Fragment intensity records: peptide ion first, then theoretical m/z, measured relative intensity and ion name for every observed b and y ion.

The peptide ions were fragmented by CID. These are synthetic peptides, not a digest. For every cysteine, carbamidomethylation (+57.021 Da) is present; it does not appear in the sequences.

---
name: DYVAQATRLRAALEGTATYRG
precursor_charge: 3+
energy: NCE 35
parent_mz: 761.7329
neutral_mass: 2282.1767
peak_mz: [232.140, 279.098, 284.148, 363.182, 378.166, 395.204, 449.203, 453.227, 484.246, 496.251, 555.283, 567.289, 577.262, 587.820, 623.339, 633.333, 648.299, 658.857, 668.336, 689.875, 715.399, 725.358, 749.346, 767.926, 779.920, 808.431, 818.450, 853.968, 854.400, 858.955, 894.474, 905.448, 917.998, 944.997, 953.516, 967.484, 1018.532, 1026.529, 1038.521, 1084.582, 1104.580, 1109.559, 1174.633, 1245.670, 1265.660, 1316.707, 1378.744, 1534.845, 1558.834, 1615.855]
I: [3, 114, 10, 3, 87, 26, 29, 14, 18, 33, 17, 51, 22, 141, 25, 80, 35, 55, 113, 114, 131, 579, 12, 7, 295, 55, 34, 181, 181, 55, 169, 65, 42, 999, 69, 94, 44, 127, 73, 4, 6, 132, 8, 4, 7, 2, 1, 1, 1, 1]
annotation: ["y2", "b2", "y5^2+", "y7^2+", "b3", "y3", "b4", "b8^2+", "y9^2+", "y4", "y11^2+", "y5", "b5", "b10^2+", "b11^2+", "y12^2+", "b6", "b12^2+", "y6", "y13^2+", "b13^2+", "y7", "b7", "y14^2+", "b14^2+", "b15^2+", "y15^2+", "y16^2+", "y8", "b16^2+", "b17^2+", "b8", "y17^2+", "b18^2+", "y18^2+", "y9", "b9", "b19^2+", "y10", "y20^2+", "b20^2+", "y11", "b10", "b11", "y12", "b12", "y13", "y14", "b14", "b15"]

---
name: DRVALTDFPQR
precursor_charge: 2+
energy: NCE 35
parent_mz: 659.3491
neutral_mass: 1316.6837
peak_mz: [272.135, 278.166, 303.178, 328.690, 331.666, 371.204, 382.190, 386.203, 400.230, 438.732, 442.241, 459.738, 474.251, 508.264, 523.785, 547.299, 555.325, 572.293, 601.836, 656.373, 662.326, 763.373, 771.400, 876.457, 918.468, 947.495, 1015.521, 1046.563, 1143.579]
I: [16, 1, 2, 1, 1, 4, 3, 1, 29, 1, 5, 1, 1, 1, 1, 999, 12, 4, 640, 1, 1, 30, 850, 17, 59, 28, 1, 46, 32]
annotation: ["b2", "b5^2+", "y2", "b6^2+", "y5^2+", "b3", "y6^2+", "b7^2+", "y3", "y7^2+", "b4", "b8^2+", "y8^2+", "b9^2+", "y9^2+", "y4", "b5", "b10^2+", "y10^2+", "b6", "y5", "y6", "b7", "y7", "b8", "y8", "b9", "y9", "b10"]

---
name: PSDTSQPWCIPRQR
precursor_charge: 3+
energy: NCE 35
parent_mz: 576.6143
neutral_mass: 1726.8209
peak_mz: [175.119, 185.092, 230.143, 278.669, 300.119, 303.178, 335.211, 401.167, 415.227, 459.279, 488.199, 508.266, 556.331, 556.793, 616.257, 620.822, 664.338, 669.415, 713.310, 713.333, 714.862, 772.375, 777.362, 815.891, 829.446, 899.389, 1015.525, 1059.420, 1112.578, 1172.504]
I: [6, 36, 1, 7, 69, 5, 6, 44, 14, 6, 20, 24, 41, 553, 54, 156, 340, 4, 7, 7, 412, 951, 7, 999, 3, 1, 1, 3, 1, 1]
annotation: ["y1", "b2", "y3^2+", "y4^2+", "b3", "y2", "y5^2+", "b4", "y6^2+", "y3", "b5", "y7^2+", "y4", "y8^2+", "b6", "y9^2+", "y10^2+", "y5", "b7", "b12^2+", "y11^2+", "y12^2+", "b13^2+", "y13^2+", "y6", "b8", "y7", "b9", "y8", "b10"]